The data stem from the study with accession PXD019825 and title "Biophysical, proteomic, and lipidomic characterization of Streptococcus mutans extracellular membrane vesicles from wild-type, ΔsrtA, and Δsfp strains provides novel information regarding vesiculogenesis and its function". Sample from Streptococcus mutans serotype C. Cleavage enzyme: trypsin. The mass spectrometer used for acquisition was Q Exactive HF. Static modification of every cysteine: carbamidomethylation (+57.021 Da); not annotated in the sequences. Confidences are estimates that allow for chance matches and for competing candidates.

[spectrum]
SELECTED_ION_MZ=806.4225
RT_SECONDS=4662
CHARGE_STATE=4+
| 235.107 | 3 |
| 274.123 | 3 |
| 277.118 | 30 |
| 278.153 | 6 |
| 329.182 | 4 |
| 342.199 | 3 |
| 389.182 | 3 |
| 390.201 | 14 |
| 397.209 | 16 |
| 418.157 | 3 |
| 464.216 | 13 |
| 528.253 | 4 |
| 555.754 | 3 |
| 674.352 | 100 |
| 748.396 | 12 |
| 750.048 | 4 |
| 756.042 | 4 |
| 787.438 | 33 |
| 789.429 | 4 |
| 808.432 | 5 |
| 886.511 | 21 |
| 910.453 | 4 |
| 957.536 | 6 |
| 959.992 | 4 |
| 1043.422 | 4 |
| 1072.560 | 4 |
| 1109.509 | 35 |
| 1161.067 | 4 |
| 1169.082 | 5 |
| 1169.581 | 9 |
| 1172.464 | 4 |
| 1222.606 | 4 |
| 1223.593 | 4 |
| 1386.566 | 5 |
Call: LSQVKDHLAQTVEKAEASTNDAVIPLGEMK (fairly confident, 90%)
Mods: none
Chemical formula: C138H232N38O48S
Calculated monoisotopic mass: 3221.6602 Da
Precursor error: +0.2 ppm
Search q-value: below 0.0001
Source protein: YtxH domain-containing protein (IGS65_004275, A0AAX1K5R0)
Observed mass: 3221.661 Da
Stretches of unproven order: L1-Q3, V4-H7, L8-K14, A15-N20, P25-L26, G27-E28, M29-K30
Assignments: 278.153: y2, 464.216: y4, 674.352: y6, 787.438: y7, 886.511: y8, 957.536: y9, 1072.560: y10, 329.182: b3, 808.432: b7, 789.429: b14++, 756.042: b21+++, 1169.082: b22++, 389.182: y3-H2O, 1169.581: y11-NH3, 959.992: b18-NH3++, 397.209: internal-PLGE, 418.157: internal-STND